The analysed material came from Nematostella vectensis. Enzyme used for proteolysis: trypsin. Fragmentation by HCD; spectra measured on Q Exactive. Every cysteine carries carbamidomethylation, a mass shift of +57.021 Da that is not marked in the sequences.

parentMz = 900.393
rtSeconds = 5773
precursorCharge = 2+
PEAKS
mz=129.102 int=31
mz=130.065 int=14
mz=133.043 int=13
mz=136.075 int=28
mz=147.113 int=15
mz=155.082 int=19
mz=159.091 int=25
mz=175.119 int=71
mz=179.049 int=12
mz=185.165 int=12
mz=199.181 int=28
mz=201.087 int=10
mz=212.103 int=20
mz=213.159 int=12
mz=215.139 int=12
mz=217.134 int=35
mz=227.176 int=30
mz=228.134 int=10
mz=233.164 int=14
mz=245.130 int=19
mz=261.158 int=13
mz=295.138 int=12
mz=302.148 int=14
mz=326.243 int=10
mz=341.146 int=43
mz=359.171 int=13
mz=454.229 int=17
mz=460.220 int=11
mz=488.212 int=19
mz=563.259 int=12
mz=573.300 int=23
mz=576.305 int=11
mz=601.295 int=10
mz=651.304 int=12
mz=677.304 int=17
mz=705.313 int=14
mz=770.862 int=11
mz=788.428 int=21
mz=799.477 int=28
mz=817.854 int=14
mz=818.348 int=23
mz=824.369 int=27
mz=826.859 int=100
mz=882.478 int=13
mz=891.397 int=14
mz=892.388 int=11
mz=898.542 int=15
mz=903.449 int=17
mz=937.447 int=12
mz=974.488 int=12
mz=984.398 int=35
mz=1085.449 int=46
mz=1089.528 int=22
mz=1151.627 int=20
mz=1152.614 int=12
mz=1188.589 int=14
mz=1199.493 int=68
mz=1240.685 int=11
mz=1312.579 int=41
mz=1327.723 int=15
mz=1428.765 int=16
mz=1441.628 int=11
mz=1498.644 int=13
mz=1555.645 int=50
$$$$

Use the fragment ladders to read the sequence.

Precursor m/z 900.393, charge 2+, neutral mass 1798.771 Da.

Starting from water plus a proton (19.018), the y series reads from the C-terminus:
y1 175.119: +156.101 = R
y(n) 563.259: +388.140 = a stretch that the mass alone does not identify
y(n) 677.304: +114.045 = N
y(n) 824.369: +147.065 = F
y(n) 984.398: +160.029 = C(+57.02)
y(n) 1085.449: +101.051 = T
y(n) 1199.493: +114.044 = N
y(n) 1312.579: +113.086 = L/I
y(n) 1441.628: +129.049 = E
y(n) 1498.644: +57.016 = G
Remainder from the last y ion to MH+: 301.13 = a stretch that the mass alone does not identify

We read the b series from the N-terminus, starting from a proton (1.007):
b2 245.130: +244.123 = a mass that would fit F + P, or L/I + M
b3 302.148: +57.018 = G
b4 359.171: +57.023 = G
b5 488.212: +129.041 = E
b6 601.295: +113.083 = L/I

So far the sequence reads [gap 244.123]GGELNTCFN[gap 388.140]R, with masses in place of the unread parts. L is written for L/I.

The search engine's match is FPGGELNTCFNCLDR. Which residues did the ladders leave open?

FP weighs 244.121, for the gap of 244.123.
C[Carbamidomethyl]LD weighs 388.142, for the gap of 388.140.
Calculated mass 1798.777 Da; observed 1798.771 Da.

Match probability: 99%
Peaks accounted for: y14++ 826.859, y1 175.119, y9 1199.493, y13 1555.645, y8 1085.449, PGGE internal 341.146, y10 1312.579, y7 984.398, a2 217.134, y6 824.369, a6 573.300, y14-NH3++ 818.348, PGG internal 212.103, PG internal 155.082, b2 245.130, b5 488.212, PGGEL internal 454.229, y5 677.304, b3 302.148, y14-H2O++ 817.854, precursor-H2O++ 891.397, y12 1498.644, imm. C(cam) 133.043, b4 359.171, y4 563.259, a5 460.220, y11 1441.628, LN internal 228.134, b6 601.295